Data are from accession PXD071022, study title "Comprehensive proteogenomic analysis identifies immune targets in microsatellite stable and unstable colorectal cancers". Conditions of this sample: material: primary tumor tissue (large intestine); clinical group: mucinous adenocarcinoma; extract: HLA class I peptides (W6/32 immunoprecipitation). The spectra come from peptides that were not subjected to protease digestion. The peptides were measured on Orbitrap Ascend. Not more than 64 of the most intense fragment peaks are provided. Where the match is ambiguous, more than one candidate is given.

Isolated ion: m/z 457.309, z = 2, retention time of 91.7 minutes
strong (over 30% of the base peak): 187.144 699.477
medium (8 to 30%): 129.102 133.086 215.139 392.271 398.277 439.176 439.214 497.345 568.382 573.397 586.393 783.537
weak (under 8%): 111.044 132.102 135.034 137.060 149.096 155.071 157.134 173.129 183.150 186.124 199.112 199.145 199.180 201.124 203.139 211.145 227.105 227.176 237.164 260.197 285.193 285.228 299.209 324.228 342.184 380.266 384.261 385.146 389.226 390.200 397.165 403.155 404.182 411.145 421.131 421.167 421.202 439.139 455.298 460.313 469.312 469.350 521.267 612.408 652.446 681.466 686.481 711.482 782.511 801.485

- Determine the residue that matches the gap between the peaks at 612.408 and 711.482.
  Gap 99.074: valine (V), residue mass 99.068.

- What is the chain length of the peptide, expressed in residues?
  A total of 9 residues.

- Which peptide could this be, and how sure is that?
  TLLGKVVAL - high, 99%

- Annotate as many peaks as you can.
  132.102 -> y1, 186.124 -> int. GK, 187.144 -> a2, 199.145 -> int. VV, 199.180 -> int. LL-CO, 203.139 -> y2, 215.139 -> b2, 227.176 -> int. LL, 285.193 -> int. GKV, 299.209 -> int. LGK, 384.261 -> int. GKVV, 398.277 -> int. LGKV, 586.393 -> y6, 612.408 -> b6, 699.477 -> y7, 711.482 -> b7, 782.511 -> b8